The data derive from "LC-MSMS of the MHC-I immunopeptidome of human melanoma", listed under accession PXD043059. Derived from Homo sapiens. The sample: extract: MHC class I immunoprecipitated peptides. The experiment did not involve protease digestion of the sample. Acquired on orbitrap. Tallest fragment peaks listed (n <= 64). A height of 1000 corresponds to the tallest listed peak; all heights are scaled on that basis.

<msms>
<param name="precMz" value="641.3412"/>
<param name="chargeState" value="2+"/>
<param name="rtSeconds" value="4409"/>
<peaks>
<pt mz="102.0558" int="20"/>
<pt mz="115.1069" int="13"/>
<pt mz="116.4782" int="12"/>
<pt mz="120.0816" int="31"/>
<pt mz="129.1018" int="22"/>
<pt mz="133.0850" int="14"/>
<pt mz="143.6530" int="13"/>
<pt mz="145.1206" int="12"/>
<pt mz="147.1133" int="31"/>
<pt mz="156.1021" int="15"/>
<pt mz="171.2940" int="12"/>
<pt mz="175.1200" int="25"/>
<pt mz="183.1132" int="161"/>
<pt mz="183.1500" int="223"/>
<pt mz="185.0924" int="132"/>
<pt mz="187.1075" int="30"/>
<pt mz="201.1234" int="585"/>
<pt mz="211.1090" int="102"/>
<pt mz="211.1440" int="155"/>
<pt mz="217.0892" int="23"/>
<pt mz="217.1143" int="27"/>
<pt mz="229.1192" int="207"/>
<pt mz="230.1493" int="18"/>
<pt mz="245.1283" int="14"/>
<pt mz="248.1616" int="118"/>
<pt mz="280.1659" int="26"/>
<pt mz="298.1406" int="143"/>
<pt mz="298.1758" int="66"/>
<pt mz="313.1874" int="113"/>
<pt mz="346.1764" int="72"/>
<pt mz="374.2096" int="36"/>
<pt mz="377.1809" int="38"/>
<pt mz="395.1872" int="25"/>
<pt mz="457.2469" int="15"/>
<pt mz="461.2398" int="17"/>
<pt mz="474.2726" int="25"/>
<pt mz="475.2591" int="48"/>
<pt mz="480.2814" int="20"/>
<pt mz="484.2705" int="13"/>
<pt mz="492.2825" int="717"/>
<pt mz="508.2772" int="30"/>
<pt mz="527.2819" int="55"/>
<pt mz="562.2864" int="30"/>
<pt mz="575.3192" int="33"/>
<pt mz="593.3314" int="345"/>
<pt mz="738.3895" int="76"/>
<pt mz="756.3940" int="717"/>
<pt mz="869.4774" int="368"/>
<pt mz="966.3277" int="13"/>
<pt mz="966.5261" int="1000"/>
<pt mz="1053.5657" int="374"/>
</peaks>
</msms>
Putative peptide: EVSPLYTPFTK
Probability: 0.99
Not ruled out: n/a
Chemical formula: C61H92N12O18; Precursor error: +2.0 ppm; Intensity explained: 91%; Measured neutral mass: 1280.668 Da; Order taken from the database: E1-V2, P8-F9
Ion assignments:
  102.0558 a1
  120.0816 immonium F
  129.1018 y1-H2O
  147.1133 y1
  183.1500 PL-CO internal
  185.0924 SP internal
  187.1075 VS internal
  201.1234 a2
  211.1090 b2-H2O
  211.1440 PL internal
  229.1192 b2
  230.1493 y2-H2O
  245.1283 PF internal
  248.1616 y2
  280.1659 SPL-H2O internal
  298.1406 b3-H2O
  298.1758 SPL internal
  346.1764 TPF internal
  374.2096 PLY internal
  461.2398 SPLY internal
  474.2726 y4-H2O
  475.2591 y4-NH3
  492.2825 y4
  508.2772 b5-H2O
  527.2819 y9 2+
  575.3192 y5-H2O
  593.3314 y5
  738.3895 y6-H2O
  756.3940 y6
  869.4774 y7
  966.5261 y8
  1053.5657 y9